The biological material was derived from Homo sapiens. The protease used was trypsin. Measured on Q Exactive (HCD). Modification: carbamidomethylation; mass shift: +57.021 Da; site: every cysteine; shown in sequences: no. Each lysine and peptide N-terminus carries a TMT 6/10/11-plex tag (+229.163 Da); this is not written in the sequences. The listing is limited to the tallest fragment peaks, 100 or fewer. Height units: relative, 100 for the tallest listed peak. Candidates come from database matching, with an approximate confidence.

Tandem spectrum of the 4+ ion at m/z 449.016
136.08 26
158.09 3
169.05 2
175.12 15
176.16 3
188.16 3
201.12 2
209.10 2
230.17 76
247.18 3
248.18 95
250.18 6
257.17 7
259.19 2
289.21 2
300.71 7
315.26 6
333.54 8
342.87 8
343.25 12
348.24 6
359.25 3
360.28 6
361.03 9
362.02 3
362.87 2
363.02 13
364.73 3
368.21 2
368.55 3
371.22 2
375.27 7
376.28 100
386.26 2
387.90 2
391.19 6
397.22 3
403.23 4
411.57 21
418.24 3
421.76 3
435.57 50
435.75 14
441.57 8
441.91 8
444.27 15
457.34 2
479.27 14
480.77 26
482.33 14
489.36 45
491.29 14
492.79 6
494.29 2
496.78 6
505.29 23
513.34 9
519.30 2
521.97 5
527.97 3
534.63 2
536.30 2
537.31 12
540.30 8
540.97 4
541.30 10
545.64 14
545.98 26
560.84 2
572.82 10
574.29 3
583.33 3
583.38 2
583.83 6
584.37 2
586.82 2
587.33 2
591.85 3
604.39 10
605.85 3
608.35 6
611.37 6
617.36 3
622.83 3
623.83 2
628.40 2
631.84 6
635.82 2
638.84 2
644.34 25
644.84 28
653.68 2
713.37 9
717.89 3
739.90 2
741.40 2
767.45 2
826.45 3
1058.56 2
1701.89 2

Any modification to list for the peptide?
The answer is no.

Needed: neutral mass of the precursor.
From (m/z − 1.00728) × 4 we get 1792.035 Da.

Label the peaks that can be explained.
Imm-Y at 136.08 | tag ion at 230.17 | b2^2 at 250.18 | a1 at 315.26 | b6^3 at 342.87 | b1 at 343.25 | y1-NH3 at 359.25 | y1 at 376.28 | b7^3 at 397.22 | b8^3 at 435.57 | b5^2 at 435.75 | b2-NH3 at 482.33 | y2 at 489.36 | b6-NH3^2 at 505.29 | y6^2 at 519.30 | y7^2 at 583.33 | b7-NH3^2 at 586.82 | b7-NH3^2 iso1 at 587.33 | y3 at 604.39 | b3-NH3 at 611.37 | b3 at 628.40 | y8-H2O^2 at 638.84 | b8-NH3^2 at 644.34 | b8-NH3^2 iso1 at 644.84 | y4 at 767.45

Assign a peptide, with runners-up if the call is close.
IREQNRYDLK
Confidence: near certain
Next best: n/a